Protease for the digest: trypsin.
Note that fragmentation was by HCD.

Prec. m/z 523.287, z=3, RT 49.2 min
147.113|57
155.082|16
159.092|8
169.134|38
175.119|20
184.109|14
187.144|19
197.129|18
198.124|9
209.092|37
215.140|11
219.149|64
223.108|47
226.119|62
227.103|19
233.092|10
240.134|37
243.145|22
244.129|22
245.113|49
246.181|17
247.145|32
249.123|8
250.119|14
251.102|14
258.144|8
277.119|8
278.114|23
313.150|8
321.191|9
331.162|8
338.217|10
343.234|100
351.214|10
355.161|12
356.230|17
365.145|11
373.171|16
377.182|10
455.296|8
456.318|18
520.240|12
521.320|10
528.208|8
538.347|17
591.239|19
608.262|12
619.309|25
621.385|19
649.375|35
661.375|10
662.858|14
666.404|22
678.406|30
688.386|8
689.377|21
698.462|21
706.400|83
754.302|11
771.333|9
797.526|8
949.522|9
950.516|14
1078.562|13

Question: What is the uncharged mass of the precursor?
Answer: M = (m/z − 1.00728) × 3 = 1566.839 Da.

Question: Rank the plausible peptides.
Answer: DKSYNYVNKLPVK
Confidence: very strong
Not ruled out: -

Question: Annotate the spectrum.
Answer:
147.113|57 [y1]
155.082|16 [?]
159.092|8 [?]
169.134|38 [?]
175.119|20 [?]
184.109|14 [?]
187.144|19 [?]
197.129|18 [?]
198.124|9 [?]
209.092|37 [?]
215.140|11 [?]
219.149|64 [?]
223.108|47 [?]
226.119|62 [b2-H2O]
227.103|19 [b2-NH3]
233.092|10 [?]
240.134|37 [?]
243.145|22 [?]
244.129|22 [b2]
245.113|49 [?]
246.181|17 [y2]
247.145|32 [?]
249.123|8 [?]
250.119|14 [?]
251.102|14 [?]
258.144|8 [?]
277.119|8 [?]
278.114|23 [?]
313.150|8 [b3-H2O]
321.191|9 [?]
331.162|8 [b3]
338.217|10 [?]
343.234|100 [y3]
351.214|10 [?]
355.161|12 [?]
356.230|17 [int. NKL]
365.145|11 [int. SYN]
373.171|16 [?]
377.182|10 [int. NYV]
455.296|8 [int. VNKL]
456.318|18 [y4]
520.240|12 [?]
521.320|10 [?]
528.208|8 [int. SYNY]
538.347|17 [?]
591.239|19 [b5-NH3]
608.262|12 [b5]
619.309|25 [?]
621.385|19 [?]
649.375|35 [?]
661.375|10 [?]
662.858|14 [y11²⁺]
666.404|22 [?]
678.406|30 [?]
688.386|8 [?]
689.377|21 [?]
698.462|21 [y6]
706.400|83 [?]
754.302|11 [b6-NH3]
771.333|9 [b6]
797.526|8 [y7]
949.522|9 [?]
950.516|14 [?]
1078.562|13 [?]

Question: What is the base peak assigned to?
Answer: m/z 343.234 represents y3, namely the last 3 residues (PVK), charge 1+.

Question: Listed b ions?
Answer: b2, b3, b5 and b6.

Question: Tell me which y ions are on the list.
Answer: y1, y2, y3, y4, y6, y7 and y11.